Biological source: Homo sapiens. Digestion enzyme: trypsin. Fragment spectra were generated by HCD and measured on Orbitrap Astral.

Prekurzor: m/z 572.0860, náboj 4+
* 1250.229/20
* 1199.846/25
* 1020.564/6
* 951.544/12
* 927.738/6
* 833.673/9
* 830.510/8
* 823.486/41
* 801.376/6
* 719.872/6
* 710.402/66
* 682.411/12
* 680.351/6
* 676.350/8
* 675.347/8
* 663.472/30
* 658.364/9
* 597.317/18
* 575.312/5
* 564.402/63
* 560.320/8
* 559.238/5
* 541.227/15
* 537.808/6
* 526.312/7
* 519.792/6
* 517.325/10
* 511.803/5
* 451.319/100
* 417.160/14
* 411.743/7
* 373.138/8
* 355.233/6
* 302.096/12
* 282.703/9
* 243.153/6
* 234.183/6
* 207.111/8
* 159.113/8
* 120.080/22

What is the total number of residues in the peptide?
A total of 15 residues.

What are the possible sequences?
#1 (tmtpro)-YEILQSVDDAAIVIK(tmtpro), probability 0.99

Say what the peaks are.
ion	m/z
y2++	282.703
int. DDA	302.096
int. ILQ	355.233
int. SVDD	417.160
y1	451.319
y2	564.402
b2	597.317
y3	663.472
a3	682.411
b3	710.402
b4	823.486
b5	951.544
b6-H2O	1020.564

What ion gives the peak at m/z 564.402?
The m/z 564.402 peak is y2, meaning the last 2 residues (IK), charge 1+.

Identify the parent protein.
Interleukin enhancer-binding factor 3 (ILF3, Q12906), residues 144 to 158.